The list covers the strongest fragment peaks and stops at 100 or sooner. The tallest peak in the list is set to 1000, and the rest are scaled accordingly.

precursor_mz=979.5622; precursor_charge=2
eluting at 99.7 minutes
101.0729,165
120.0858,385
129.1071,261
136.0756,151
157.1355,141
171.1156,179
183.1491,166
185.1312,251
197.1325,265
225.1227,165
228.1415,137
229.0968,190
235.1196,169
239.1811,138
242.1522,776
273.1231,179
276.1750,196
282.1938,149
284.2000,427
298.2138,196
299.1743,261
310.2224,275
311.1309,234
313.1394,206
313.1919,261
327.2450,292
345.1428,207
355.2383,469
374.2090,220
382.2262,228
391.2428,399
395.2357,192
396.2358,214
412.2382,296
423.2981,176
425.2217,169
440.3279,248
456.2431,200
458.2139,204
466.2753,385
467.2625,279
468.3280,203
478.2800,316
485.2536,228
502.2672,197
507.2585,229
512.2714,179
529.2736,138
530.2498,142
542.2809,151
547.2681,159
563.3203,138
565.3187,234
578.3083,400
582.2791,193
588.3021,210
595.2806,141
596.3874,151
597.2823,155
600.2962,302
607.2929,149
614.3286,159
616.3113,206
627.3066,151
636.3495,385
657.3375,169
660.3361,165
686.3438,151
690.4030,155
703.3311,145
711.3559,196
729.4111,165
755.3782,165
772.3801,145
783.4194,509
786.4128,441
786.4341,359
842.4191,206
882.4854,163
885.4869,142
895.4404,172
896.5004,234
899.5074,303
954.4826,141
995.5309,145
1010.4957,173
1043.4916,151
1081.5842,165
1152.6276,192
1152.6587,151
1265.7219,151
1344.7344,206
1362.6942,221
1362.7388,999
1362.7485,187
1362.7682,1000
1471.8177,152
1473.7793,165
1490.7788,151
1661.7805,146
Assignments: 101.07 imm Q, 171.12 b(2), 276.18 y(2)-H2O, 284.20 b(3), 327.25 a(4), 355.24 b(4), 374.21 y(3)-NH3, 391.24 y(3), 440.33 a(5), 468.33 b(5), 478.28 y(4), 596.39 b(6), 636.35 y(6), 783.42 y(7), 896.50 y(8), 1081.58 y(10), 1152.63 y(11), 1265.72 y(12), 1344.73 y(13)-H2O, 1362.74 y(13), 1473.78 y(14)-NH3
Candidates, best first:
#1 IGLALQPIANALFASSPFK, good
Modifications: none
Monoisotopic mass: 1957.1037 Da
Explained intensity: 27%
Bonds covered: 13 of 18
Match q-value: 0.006
Protein: Glutamate--cysteine ligase (CHLRE_02g077100v5, A8IA77)
Residues: 228-246
Residues the ladder does not order: I1-G2, N10-A11, A14-S15, P17-K19

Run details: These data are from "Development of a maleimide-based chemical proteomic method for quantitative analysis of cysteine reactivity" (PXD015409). This one is from Chlamydomonas reinhardtii. The study develops a chemical proteomic method that uses the thiol-specific probe N-propargylmaleimide to label reactive cysteines and quantify site-specific cysteine reactivity. The material is wild-type Chlamydomonas reinhardtii cells grown to mid-log phase. The sample: strain: CC-2895 6145c mt-; genotype: wild type; material: cells; medium: Tris-acetate-phosphate (TAP); time: mid-log phase; treatment: N-propargylmaleimide labelling. The digest was prepared with trypsin. The spectra were recorded on TripleTOF 5600.